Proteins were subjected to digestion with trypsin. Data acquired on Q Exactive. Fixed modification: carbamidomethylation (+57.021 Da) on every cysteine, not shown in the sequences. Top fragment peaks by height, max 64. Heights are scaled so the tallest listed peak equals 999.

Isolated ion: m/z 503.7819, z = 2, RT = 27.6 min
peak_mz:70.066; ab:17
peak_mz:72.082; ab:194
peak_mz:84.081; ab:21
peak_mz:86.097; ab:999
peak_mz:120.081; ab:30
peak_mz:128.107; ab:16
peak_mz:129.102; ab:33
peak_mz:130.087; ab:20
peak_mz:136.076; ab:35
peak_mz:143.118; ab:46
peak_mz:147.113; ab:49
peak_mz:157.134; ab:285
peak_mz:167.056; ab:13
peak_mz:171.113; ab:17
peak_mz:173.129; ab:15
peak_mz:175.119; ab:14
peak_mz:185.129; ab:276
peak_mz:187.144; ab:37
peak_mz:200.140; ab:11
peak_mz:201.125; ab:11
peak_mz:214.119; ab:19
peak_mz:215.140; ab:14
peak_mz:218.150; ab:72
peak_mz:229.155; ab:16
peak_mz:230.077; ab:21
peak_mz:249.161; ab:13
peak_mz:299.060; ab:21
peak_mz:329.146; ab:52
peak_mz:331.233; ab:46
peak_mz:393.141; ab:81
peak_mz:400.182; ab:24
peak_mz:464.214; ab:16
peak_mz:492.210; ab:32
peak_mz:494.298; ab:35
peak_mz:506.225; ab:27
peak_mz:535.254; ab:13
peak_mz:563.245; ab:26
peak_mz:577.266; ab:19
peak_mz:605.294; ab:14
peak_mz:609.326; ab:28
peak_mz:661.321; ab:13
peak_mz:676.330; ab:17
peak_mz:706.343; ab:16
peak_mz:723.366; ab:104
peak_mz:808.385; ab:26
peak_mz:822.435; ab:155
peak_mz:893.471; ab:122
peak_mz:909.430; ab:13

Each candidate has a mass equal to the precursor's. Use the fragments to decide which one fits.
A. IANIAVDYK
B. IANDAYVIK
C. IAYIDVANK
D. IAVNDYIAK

D, that is, IAVNDYIAK. Counting the matched b and y ions gives 4 for A, 4 for B, 4 for C and 10 for D.

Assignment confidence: 99%
Interpreted peaks: y1 147.113 | y2 218.150 | y3 331.233 | y4 494.298 | y5 609.326 | y6 723.366 | y7 822.435 | y8 893.471 | b2 185.129 | b6 676.330 | y1-H2O 129.102 | y1-NH3 130.087 | y2-H2O 200.140 | y2-NH3 201.125 | y6-NH3 706.343 | a2 157.134 | internal-AV-CO 143.118 | internal-AV 171.113 | internal-VN 214.119 | internal-ND 230.077 | internal-VND 329.146 | internal-NDY 393.141 | internal-AVND 400.182 | internal-VNDY 492.210 | internal-NDYI 506.225 | immonium V 72.082 | immonium K-NH3 84.081 | immonium L/I 86.097 | immonium Y 136.076